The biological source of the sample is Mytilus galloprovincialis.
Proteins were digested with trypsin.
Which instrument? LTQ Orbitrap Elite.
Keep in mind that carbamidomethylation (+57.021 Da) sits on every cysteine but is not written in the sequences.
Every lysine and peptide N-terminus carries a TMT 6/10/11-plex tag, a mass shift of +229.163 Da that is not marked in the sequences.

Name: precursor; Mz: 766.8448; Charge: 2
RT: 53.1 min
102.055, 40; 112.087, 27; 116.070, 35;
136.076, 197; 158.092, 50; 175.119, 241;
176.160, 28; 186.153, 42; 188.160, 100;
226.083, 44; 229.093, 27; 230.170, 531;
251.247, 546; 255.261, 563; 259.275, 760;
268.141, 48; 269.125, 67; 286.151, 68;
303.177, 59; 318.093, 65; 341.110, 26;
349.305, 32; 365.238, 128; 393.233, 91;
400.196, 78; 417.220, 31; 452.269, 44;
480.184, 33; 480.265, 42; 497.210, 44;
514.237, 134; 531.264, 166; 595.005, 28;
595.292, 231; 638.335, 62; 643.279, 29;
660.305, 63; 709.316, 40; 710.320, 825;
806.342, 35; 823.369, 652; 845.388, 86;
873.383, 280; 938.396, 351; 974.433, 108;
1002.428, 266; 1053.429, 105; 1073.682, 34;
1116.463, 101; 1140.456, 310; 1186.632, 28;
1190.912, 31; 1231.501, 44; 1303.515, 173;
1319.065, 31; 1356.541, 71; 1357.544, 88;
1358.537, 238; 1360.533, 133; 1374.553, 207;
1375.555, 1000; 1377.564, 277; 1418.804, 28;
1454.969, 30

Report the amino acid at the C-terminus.
R (arginine).

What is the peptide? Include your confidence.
{"YSDDYENNQR": "99%"}

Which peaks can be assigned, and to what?
imm(E) at 102.055 | imm(R-NH3) at 112.087 | imm(Y) at 136.076 | y1-NH3 at 158.092 | y1 at 175.119 | internal NN at 229.093 | intact tag at 230.170 | y2-NH3 at 286.151 | y2 at 303.177 | internal SDD at 318.093 | a1 at 365.238 | b1 at 393.233 | y3-NH3 at 400.196 | y3 at 417.220 | a2 at 452.269 | b2 at 480.265 | y4-NH3 at 514.237 | y4 at 531.264 | b3 at 595.292 | y5-NH3 at 643.279 | y5 at 660.305 | b4 at 710.320 | y6-NH3 at 806.342 | y6 at 823.369 | a5 at 845.388 | b5 at 873.383 | y7 at 938.396 | a6 at 974.433 | b6 at 1002.428 | y8 at 1053.429 | b7 at 1116.463 | y9 at 1140.456

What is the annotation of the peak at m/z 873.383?
The annotation at m/z 873.383 is b5, which stands for the first 5 residues (YSDDY), charge 1+.

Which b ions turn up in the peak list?
b1, b2, b3, b4, b5, b6 and b7.

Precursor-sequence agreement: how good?
That is an error of +0.5 ppm, since the calculated m/z is 766.8444.